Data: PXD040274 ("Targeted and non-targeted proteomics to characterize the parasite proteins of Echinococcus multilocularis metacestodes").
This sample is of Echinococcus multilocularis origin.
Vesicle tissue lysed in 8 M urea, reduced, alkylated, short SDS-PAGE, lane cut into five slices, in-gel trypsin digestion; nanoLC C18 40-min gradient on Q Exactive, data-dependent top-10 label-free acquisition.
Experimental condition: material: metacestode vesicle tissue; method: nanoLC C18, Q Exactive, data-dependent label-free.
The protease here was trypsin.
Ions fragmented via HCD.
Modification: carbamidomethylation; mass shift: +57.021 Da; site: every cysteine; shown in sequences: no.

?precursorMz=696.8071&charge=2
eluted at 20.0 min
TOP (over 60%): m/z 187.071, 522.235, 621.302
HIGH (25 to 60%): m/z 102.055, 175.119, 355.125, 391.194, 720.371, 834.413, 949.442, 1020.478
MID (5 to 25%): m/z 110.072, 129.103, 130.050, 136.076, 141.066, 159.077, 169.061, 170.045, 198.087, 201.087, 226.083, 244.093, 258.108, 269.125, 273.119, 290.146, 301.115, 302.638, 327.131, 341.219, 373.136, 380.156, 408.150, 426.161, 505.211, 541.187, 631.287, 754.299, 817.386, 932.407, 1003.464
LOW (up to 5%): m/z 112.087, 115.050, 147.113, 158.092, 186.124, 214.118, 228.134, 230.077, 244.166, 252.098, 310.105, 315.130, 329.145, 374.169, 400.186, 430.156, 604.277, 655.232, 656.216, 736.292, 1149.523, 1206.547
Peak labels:
175.12  y_1 +R
290.15  y_2 +D
391.19  y_3 +T
522.24  y_4 +M
621.30  y_5 +V
720.37  y_6 +V
834.41  y_7 +N
949.44  y_8 +D
1020.48  y_9 +A
1149.52  y_10 +E
1206.55  y_11 +G
187.07  b_2 +EG
244.09  b_3 +G
373.14  b_4 +E
158.09  y_1-NH3
273.12  y_2-NH3
374.17  y_3-NH3
505.21  y_4-NH3
604.28  y_5-NH3
817.39  y_7-NH3
932.41  y_8-NH3
169.06  b_2-H2O
226.08  b_3-H2O
355.13  b_4-H2O
426.16  b_5-H2O
541.19  b_6-H2O
655.23  b_7-H2O
656.22  b_7-NH3
754.30  b_8-H2O
102.06  a_1
159.08  a_2
115.05  int GG
186.12  int NV-CO
201.09  int EA
214.12  int NV
230.08  int DN
258.11  int GEA
301.12  int ADN
315.13  int GGEA
329.15  int DNV
400.19  int ADNV
430.16  int EADN
112.09  immonium R-NH3
Suggested sequence: EGGEADNVVMTDR
Est. probability: 0.99
Mods: none
Formula: C54H89N17O24S
Calculated mass: 1391.5987 Da
Intensity explained: 83%
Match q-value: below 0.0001
Observed mass: 1391.600 Da
Order taken from the database: E1-G2